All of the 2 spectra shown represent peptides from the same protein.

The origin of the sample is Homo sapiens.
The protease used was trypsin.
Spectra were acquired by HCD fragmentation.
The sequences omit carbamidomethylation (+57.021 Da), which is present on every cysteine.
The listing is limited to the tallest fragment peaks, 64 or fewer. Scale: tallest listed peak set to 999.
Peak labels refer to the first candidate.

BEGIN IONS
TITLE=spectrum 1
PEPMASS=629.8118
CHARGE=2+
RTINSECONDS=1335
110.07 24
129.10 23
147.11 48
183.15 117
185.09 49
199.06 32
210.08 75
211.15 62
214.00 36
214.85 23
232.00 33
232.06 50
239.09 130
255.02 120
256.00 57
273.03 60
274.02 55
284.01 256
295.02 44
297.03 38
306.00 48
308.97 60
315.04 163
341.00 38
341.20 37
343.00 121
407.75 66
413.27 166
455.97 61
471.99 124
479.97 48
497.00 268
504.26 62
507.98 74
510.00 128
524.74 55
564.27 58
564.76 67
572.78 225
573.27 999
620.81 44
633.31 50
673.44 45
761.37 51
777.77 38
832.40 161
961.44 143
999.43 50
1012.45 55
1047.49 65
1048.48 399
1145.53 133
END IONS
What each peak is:
  147.11 y1 +K
  341.20 y3 +GH
  504.26 y4 +Y
  761.37 y6 +QE
  832.40 y7 +A
  961.44 y8 +Q(deam)
  1048.48 y9 +S
  524.74 y9++
  1145.53 y10 +P
  573.27 y10++
  211.15 b2 +IP
  129.10 y1-H2O
  564.27 y10-H2O++
  564.76 y10-NH3++
  183.15 a2
  620.81 p-H2O++
  185.09 internal PS
  110.07 imm. H
Peptide call: IPSQ(deam)AQEYGHK
P(correct): 99%
Competing matches: -

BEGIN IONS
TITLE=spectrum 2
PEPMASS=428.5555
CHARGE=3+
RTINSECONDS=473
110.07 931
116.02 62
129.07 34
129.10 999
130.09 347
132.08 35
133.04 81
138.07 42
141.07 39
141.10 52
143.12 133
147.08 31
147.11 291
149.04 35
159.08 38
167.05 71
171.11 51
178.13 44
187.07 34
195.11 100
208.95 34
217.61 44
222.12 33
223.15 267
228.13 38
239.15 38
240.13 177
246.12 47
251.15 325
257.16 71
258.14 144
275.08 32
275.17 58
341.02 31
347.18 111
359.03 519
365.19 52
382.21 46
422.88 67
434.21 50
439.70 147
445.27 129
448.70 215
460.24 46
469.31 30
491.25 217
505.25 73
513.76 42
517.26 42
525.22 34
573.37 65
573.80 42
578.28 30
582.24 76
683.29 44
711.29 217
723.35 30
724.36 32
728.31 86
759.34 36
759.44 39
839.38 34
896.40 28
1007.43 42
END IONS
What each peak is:
  147.11 y1 +K
  275.17 y2 +Q
  445.27 y4 +GI
  573.37 y5 +K
  759.44 y7 +GE
  460.24 y8++ +C
  517.26 y9++ +N
  573.80 y10++ +L
  251.15 b2 +HL
  365.19 b3 +N
  525.22 b4 +C
  582.24 b5 +G
  711.29 b6 +E
  839.38 b7 +K
  896.40 b8 +G
  448.70 b8++
  505.25 b9++ +I
  129.10 y1-H2O
  130.09 y1-NH3
  257.16 y2-H2O
  258.14 y2-NH3
  347.18 b3-H2O
  439.70 b8-H2O++
  223.15 a2
  683.29 a6
  422.88 p-NH3+++
  143.12 internal GI-CO
  159.08 internal GE-CO
  171.11 internal GI
  187.07 internal GE
  228.13 internal LN
  275.08 internal NC
  110.07 imm. H
  133.04 imm. C(cam)
Peptide call: HLNCGEKGIQK
P(correct): 99%
Competing matches: -

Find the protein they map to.
Semenogelin-2 (SEMG2, Q02383).

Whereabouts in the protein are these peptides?
HLNCGEKGIQK (357-367), IPSQAQEYGHK (392-402).

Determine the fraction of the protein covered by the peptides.
4% (22 of 582 residues).